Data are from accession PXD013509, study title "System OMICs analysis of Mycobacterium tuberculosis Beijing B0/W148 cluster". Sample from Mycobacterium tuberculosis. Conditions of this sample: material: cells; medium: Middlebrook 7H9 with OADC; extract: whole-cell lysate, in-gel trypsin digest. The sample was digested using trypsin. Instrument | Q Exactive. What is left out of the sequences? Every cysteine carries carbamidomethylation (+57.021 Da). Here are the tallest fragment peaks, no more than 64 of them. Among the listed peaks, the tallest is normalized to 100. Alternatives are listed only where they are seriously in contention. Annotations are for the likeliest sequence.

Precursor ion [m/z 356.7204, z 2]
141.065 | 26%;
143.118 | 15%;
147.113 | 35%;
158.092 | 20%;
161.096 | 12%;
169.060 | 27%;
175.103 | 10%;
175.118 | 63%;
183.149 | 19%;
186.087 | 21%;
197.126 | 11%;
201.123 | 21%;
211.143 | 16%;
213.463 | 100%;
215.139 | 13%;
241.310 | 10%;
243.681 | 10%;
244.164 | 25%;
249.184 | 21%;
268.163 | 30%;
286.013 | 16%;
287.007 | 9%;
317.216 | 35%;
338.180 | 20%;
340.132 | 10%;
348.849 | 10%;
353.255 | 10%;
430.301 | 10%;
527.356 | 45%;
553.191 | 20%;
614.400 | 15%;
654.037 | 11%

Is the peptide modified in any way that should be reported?
None.

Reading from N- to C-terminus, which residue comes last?
Lysine, symbol K.

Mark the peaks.
y(1) = 147.113, a(2) = 158.092, b(2)-NH3 = 169.060, b(2) = 186.087, y(3) = 317.216, y(4) = 430.301, y(5) = 527.356

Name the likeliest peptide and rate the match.
NAPIAVK (very high)